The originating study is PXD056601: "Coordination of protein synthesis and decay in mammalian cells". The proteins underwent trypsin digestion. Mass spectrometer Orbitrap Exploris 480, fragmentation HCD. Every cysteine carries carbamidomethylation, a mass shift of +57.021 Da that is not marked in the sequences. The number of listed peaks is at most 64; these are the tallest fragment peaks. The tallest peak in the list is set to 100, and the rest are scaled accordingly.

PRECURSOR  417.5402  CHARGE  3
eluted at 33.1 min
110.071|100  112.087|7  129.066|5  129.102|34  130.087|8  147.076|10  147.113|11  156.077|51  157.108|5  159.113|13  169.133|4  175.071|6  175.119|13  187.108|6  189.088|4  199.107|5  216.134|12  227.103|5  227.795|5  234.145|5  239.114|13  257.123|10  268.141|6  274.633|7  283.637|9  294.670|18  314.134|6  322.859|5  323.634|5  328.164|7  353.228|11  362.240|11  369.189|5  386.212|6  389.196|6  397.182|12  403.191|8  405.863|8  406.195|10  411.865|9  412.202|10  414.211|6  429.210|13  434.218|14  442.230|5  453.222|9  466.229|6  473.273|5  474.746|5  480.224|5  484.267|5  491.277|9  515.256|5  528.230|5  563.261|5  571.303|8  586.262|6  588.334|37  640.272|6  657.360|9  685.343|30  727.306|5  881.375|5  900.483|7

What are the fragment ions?
156.077 y1
257.123 y2
129.066 y2²⁺
328.164 y3
429.210 y4
283.637 y5²⁺
353.228 b3
484.267 b4
571.303 b5
685.343 b6
239.114 y2-H2O
274.633 y5-H2O²⁺
403.191 b7-NH3²⁺
453.222 b8-H2O²⁺
411.865 precursor-NH3³⁺
110.071 Imm-H
112.087 Imm-R-NH3
412.202 precursor-NH3³⁺ M+1

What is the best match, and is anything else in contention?
RPVMSNHTATH
Reliability: 99%

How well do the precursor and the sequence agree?
The m/z calculates to 417.5401, so the error is +0.1 ppm.

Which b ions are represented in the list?
b3, b4, b5 and b6.

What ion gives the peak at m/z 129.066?
At m/z 129.066 the ion is y2²⁺, which denotes the last 2 residues (TH), charge 2+.

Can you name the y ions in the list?
y1, y2, y3, y4 and y5.